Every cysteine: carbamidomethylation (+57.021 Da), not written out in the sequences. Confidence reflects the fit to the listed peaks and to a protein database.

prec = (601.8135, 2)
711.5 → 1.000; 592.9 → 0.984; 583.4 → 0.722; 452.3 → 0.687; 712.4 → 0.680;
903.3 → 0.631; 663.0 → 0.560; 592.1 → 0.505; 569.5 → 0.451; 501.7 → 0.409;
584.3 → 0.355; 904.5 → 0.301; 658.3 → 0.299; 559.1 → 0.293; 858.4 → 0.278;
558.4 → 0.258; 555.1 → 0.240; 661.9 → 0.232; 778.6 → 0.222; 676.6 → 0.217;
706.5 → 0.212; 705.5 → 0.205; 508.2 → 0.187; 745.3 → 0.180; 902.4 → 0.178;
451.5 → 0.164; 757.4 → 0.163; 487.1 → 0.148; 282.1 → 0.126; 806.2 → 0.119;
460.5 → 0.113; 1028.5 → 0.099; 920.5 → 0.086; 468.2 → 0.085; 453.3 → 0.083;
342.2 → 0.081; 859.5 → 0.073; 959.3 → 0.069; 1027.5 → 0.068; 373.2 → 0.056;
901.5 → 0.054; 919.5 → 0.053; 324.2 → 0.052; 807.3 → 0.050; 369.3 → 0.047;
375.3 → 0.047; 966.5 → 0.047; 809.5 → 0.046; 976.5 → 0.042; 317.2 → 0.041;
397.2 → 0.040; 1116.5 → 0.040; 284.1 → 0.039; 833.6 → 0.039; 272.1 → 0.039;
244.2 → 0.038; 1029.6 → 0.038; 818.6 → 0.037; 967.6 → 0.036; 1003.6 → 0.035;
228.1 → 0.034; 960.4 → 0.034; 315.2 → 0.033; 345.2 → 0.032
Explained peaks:
y3 +VAR: 345.2
y7: 806.2
y8 +L: 919.5
y8++: 460.5
y9 +G: 976.5
b3 +(+26)-LSG: 284.1
b4 +L: 397.2
b5 +A: 468.2
b6 +D: 583.4
b7 +Q: 711.5
b8 +M(ox): 858.4
b10 +VA: 1028.5
y2-H2O: 228.1
y8-H2O: 901.5
a4: 369.3
prec-H2O++: 592.9
b6 isotope: 584.3
y7 isotope: 807.3
b8 isotope: 859.5
b10 isotope: 1029.6
What it could be:
  (+26)-LSGLADQM(ox)VAR	90%
Calculated monoisotopic mass: 1201.6125 Da
Error: -0.1 ppm
Explained intensity: 33%
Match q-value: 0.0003
From protein: CD2 antigen cytoplasmic tail-binding protein 2 (CD2BP2, O95400)
Taxon: Homo sapiens
Observed mass: 1201.612 Da
Residues the ladder does not order: L1-S2, V9-A10

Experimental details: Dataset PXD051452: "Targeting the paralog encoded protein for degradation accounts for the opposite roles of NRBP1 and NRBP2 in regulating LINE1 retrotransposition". Species of origin: Homo sapiens. The sample: strain: MCF-7; material: cells; extract: immunoprecipitate, in-gel trypsin digest. Proteins were subjected to digestion with trypsin. Fragment masses are of low resolution, good to about 0.5 m/z.